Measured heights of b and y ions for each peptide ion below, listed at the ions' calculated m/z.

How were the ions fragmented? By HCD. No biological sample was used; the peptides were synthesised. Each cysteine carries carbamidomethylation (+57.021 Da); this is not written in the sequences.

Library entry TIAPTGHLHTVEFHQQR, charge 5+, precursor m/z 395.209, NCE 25
```text
175.119 (900) [y_1];
215.139 (2500) [b_2];
284.651 (800) [y_4^2];
303.178 (400) [y_2];
358.185 (2900) [y_5^2];
394.532 (1000) [y_9^3];
396.224 (1700) [b_8^2];
431.236 (2700) [y_3];
432.227 (900) [y_10^3];
472.241 (1500) [y_7^2];
477.913 (2300) [y_11^3];
496.920 (2600) [y_12^3];
522.765 (2300) [y_8^2];
530.603 (10000) [y_13^3];
557.286 (1899) [b_15^3];
562.953 (8901) [y_14^3];
568.295 (1300) [y_4];
586.633 (1000) [y_15^3];
591.294 (2500) [y_9^2];
647.836 (800) [y_10^2];
715.363 (1200) [y_5];
744.876 (1400) [y_12^2];
795.400 (1300) [y_13^2];
844.406 (1400) [y_6];
943.474 (500) [y_7]
```

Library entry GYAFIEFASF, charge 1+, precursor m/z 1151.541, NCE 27
```text
166.086 (800) [y_1];
221.092 (1700) [b_2];
253.118 (2200) [y_2];
292.129 (9502) [b_3];
324.155 (700) [y_3];
439.198 (10000) [b_4];
471.224 (1400) [y_4];
552.282 (4600) [b_5];
600.266 (1200) [y_5];
681.324 (6499) [b_6];
713.350 (1200) [y_6];
828.393 (4399) [b_7];
899.430 (3999) [b_8];
986.462 (1801) [b_9]
```

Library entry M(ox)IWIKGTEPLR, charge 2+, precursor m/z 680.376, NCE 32
```text
175.119 (1400) [y_1];
261.127 (3701) [b_2];
385.256 (3101) [y_3];
400.735 (1700) [y_7^2];
447.206 (5298) [b_3];
457.277 (400) [y_8^2];
514.298 (500) [y_4];
550.317 (3701) [y_9^2];
560.290 (700) [b_4];
606.859 (600) [y_10^2];
615.346 (1000) [y_5];
672.367 (10000) [y_6];
800.462 (10000) [y_7];
846.454 (100) [b_7];
913.547 (5400) [y_8];
975.497 (300) [b_8];
1099.626 (5298) [y_9];
1212.710 (400) [y_10]
```

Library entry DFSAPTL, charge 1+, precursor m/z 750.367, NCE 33
```text
233.150 (2300) [y_2];
263.103 (1500) [b_2];
330.202 (10000) [y_3];
350.135 (1200) [b_3];
401.239 (500) [y_4];
421.172 (100) [b_4]
```

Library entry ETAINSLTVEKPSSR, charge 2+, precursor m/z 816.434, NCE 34
```text
175.119 (1200) [y_1];
231.098 (1300) [b_2];
262.151 (200) [y_2];
302.135 (4800) [b_3];
349.183 (400) [y_3];
401.725 (200) [y_7^2];
415.219 (700) [b_4];
446.236 (7998) [y_4];
452.248 (500) [y_8^2];
508.790 (400) [y_9^2];
529.262 (200) [b_5];
552.306 (600) [y_10^2];
574.331 (6001) [y_5];
609.328 (1100) [y_11^2];
616.294 (500) [b_6];
665.870 (1100) [y_12^2];
701.388 (700) [y_13^2];
703.373 (4399) [y_6];
802.442 (3999) [y_7];
903.489 (9800) [y_8];
1016.573 (4399) [y_9];
1103.605 (5601) [y_10];
1217.648 (10000) [y_11];
1330.733 (1500) [y_12];
1401.770 (800) [y_13]
```

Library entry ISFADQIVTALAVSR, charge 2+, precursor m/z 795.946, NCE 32
```text
175.119 (900) [y_1];
201.123 (900) [b_2];
262.151 (900) [y_2];
348.192 (700) [b_3];
359.216 (300) [y_7^2];
361.219 (800) [y_3];
419.229 (400) [b_4];
432.257 (1400) [y_4];
534.256 (500) [b_5];
545.341 (1300) [y_5];
616.378 (1600) [y_6];
662.314 (800) [b_6];
717.425 (5000) [y_7];
775.398 (300) [b_7];
816.494 (10000) [y_8];
929.578 (4800) [y_9];
1057.636 (3000) [y_10];
1172.663 (4299) [y_11];
1243.700 (2500) [y_12];
1390.769 (600) [y_13]
```

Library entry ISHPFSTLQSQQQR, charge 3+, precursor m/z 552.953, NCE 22
```text
175.119 (700) [y_1];
280.151 (300) [y_4^2];
303.178 (1400) [y_2];
323.667 (1600) [y_5^2];
338.182 (600) [b_3];
385.695 (500) [b_7^2];
387.696 (2500) [y_6^2];
431.236 (2800) [y_3];
442.237 (1700) [b_8^2];
444.238 (500) [y_7^2];
494.762 (100) [y_8^2];
506.267 (3999) [b_9^2];
549.783 (1300) [b_10^2];
559.295 (2500) [y_4];
582.303 (300) [b_5];
613.812 (700) [b_11^2];
646.327 (10000) [y_5];
660.339 (600) [y_11^2];
669.336 (800) [b_6];
677.841 (500) [b_12^2];
741.870 (500) [b_13^2];
770.383 (4399) [b_7];
772.384 (200) [y_13^2];
774.385 (5601) [y_6];
883.467 (3101) [b_8];
887.469 (100) [y_7];
1011.526 (1300) [b_9];
1098.558 (100) [b_10]
```

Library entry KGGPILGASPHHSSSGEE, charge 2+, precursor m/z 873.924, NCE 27
```text
243.145 (500) [b_3];
453.282 (3401) [b_5];
508.189 (900) [y_5];
508.288 (500) [b_11^2];
566.366 (5298) [b_6];
576.817 (2500) [b_12^2];
595.221 (2200) [y_6];
620.333 (4199) [b_13^2];
623.388 (1200) [b_7];
663.849 (2600) [b_14^2];
694.425 (1899) [b_8];
707.365 (1500) [b_15^2];
732.279 (6099) [y_7];
735.876 (1400) [b_16^2];
752.855 (1300) [y_15^2];
781.457 (2400) [b_9];
800.397 (10000) [b_17^2];
809.876 (4299) [y_17^2];
869.338 (1500) [y_8];
966.391 (4800) [y_9];
1015.568 (6499) [b_11];
1053.423 (2000) [y_10];
1124.460 (1000) [y_11];
1152.627 (2800) [b_12];
1181.482 (6499) [y_12];
1294.566 (1500) [y_13]
```

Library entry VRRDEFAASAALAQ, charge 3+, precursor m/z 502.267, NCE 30
```text
147.076 (4500) [y_1];
218.114 (2000) [y_2];
473.249 (100) [b_8^2];
516.765 (400) [b_9^2];
527.305 (100) [b_4];
552.283 (2200) [b_10^2];
587.802 (10000) [b_11^2];
631.341 (300) [y_7];
644.344 (7500) [b_12^2];
679.862 (3701) [b_13^2];
1174.596 (200) [b_11]
```

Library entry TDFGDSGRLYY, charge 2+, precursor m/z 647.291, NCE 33
```text
182.081 (2500) [y_1];
217.082 (5200) [b_2];
345.145 (800) [y_2];
364.150 (400) [b_3];
418.680 (200) [b_8^2];
421.172 (100) [b_4];
475.222 (100) [b_9^2];
539.254 (200) [y_9^2];
614.330 (200) [y_4];
671.351 (1899) [y_5];
758.383 (6899) [y_6];
836.353 (1000) [b_8];
873.410 (3301) [y_7];
930.432 (10000) [y_8];
949.437 (1100) [b_9];
1077.500 (5498) [y_9];
1112.501 (500) [b_10];
1192.527 (700) [y_10]
```